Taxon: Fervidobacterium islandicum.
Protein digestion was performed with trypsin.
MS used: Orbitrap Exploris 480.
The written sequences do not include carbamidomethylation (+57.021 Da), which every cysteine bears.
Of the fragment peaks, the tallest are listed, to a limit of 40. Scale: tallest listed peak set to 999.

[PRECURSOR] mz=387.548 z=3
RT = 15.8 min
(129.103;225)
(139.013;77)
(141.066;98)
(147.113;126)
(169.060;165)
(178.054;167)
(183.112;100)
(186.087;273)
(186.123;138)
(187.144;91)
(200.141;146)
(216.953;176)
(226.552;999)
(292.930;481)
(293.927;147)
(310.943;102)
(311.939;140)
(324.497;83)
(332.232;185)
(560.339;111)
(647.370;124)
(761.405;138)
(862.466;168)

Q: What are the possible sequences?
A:
1. ANLTNSDIGKK	very strong

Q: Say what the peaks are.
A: 147.11: y1+ | 332.23: y3+ | 560.34: y5+ | 647.37: y6+ | 761.41: y7+ | 862.47: y8+ | 186.09: b2+ | 129.10: y1-H2O+ | 169.06: b2-NH3+

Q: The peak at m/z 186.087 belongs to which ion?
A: m/z 186.087 is identified as b2+, representing the first 2 residues (AN), charge 1+.

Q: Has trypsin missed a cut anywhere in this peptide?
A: 1 skipped, after K10.

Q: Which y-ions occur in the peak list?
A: y1, y3, y5, y6, y7 and y8.

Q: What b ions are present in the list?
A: b2.